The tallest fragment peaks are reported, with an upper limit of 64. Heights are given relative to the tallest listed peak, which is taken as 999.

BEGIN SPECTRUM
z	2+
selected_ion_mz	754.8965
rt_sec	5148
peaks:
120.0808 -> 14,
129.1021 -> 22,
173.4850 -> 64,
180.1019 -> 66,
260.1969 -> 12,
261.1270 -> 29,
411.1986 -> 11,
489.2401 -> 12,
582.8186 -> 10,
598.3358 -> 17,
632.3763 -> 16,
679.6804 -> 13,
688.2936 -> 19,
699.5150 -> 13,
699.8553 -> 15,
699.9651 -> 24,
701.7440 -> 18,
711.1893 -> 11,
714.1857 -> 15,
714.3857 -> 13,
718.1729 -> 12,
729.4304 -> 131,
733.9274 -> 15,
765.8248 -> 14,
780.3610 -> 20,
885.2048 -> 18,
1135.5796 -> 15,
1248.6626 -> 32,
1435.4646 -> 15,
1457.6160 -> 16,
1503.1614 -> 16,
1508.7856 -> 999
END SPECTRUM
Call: LM[+15.9949]LDYQPPQFKL (almost certain)
Modified residues: oxidation on M2
Formula: C71H109N15O19S
Monoisotopic mass: 1507.7745 Da
Matched intensity: 75%
Backbone bonds with an ion: 6 of 11
Order not fixed by the main ion series: L1-M2, Y5-Q6, P8-F10, K11-L12
What each peak is:
ion	m/z
precursor	1508.7856
y6	729.4304
y10	1248.6626
b2	261.1270
b6	780.3610
y5	632.3763
y9	1135.5796
imm(F)	120.0808
y2	260.1969
b4	489.2401

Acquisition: The sample was prepared from Homo sapiens. The sample: run type: fraction series; strain: SK-N-MC expressing HLA-A*02:01; material: cells; health: Ewing sarcoma; treatment: untreated; extract: HLA class I peptides (bb7.2 immunoprecipitation); fraction: 6. Measurement was carried out with no protease digestion. Source instrument: Orbitrap Fusion.